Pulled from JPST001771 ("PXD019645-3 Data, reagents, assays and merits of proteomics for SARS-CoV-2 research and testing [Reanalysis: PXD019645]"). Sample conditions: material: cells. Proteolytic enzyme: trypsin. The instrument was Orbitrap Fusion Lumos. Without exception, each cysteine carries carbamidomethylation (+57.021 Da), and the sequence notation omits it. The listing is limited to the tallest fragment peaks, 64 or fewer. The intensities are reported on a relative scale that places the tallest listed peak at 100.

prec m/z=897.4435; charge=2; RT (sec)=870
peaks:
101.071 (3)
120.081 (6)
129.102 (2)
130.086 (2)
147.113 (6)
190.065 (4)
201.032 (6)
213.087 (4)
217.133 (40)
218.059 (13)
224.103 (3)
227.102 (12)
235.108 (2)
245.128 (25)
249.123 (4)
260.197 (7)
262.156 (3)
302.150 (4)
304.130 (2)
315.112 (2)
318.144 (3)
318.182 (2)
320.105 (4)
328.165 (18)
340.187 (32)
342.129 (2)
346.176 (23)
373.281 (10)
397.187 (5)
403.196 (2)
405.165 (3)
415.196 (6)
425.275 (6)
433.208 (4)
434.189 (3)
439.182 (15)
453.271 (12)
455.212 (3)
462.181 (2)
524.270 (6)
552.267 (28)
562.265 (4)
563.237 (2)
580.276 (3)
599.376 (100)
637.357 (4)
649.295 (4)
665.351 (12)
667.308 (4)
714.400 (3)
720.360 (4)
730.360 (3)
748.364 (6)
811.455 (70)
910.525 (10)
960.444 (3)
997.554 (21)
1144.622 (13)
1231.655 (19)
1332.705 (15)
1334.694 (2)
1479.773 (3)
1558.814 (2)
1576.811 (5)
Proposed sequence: GCPFTSFSVPDPELIK [0.99]
Modifications: only the fixed ones
Calculated mass: 1792.8706 Da
Explained intensity: 86%
Bonds covered: 13 of 15
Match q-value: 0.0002
Neutral mass: 1792.872 Da
Residues the ladder does not order: G1-C2, P12-E13
Peak identities: 120.081 -> imm. F, 129.102 -> y1-H2O, 130.086 -> y1-NH3, 147.113 -> y1, 190.065 -> a2, 213.087 -> int PD, 217.133 -> int PF-CO, 218.059 -> b2, 227.102 -> int PE, 235.108 -> int SF, 245.128 -> int PF, 249.123 -> int FT, 260.197 -> y2, 315.112 -> b3, 328.165 -> int PFT-H2O, 340.187 -> int PEL, 342.129 -> int DPE, 346.176 -> int PFT, 373.281 -> y3, 433.208 -> int PFTS, 439.182 -> int PDPE, 453.271 -> int PELI, 455.212 -> int DPEL, 462.181 -> b4, 552.267 -> int PDPEL, 580.276 -> int PFTSF, 599.376 -> y5, 665.351 -> int PDPELI, 667.308 -> int PFTSFS, 714.400 -> y6, 811.455 -> y7, 910.525 -> y8, 997.554 -> y9, 1144.622 -> y10, 1231.655 -> y11, 1332.705 -> y12, 1479.773 -> y13, 1558.814 -> y14-H2O, 1576.811 -> y14